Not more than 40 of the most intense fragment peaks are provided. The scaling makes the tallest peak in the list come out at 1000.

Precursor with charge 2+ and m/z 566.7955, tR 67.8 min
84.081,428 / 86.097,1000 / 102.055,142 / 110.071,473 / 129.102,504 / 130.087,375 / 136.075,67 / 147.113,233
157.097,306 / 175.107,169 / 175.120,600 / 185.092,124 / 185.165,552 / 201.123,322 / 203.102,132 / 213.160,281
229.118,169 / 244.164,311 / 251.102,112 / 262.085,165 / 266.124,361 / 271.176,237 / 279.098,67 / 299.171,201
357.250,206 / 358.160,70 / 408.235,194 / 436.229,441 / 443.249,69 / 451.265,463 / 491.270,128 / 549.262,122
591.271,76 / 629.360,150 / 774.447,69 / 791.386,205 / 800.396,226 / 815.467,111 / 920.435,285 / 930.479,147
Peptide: TTDSVINASPK
Probability correct: 0.99
Calculated monoisotopic mass: 1131.5772 Da
Error: -0.6 ppm
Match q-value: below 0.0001
Source protein: EH domain-containing protein (TRIADDRAFT_53124, B3RND4)
Location: 172-182
Neutral mass: 1131.576 Da
Residues whose order the peaks leave open: S4-V5, I6-S9
Fragment ions: 84.08 K-NH3 immonium, 86.10 L/I immonium, 129.10 y1-H2O, 130.09 y1-NH3, 147.11 y1, 175.11 a2, 185.09 b2-H2O, 203.10 b2, 244.16 y2, 299.17 internal INA, 408.24 y8 2+, 629.36 y6, 815.47 y8, 930.48 y9

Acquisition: This sample is of Trichoplax sp. H2 origin. Recorded for this sample: material: whole animals. Digested with trypsin. The mass spectrometer used was Q Exactive, with HCD as the fragmentation method.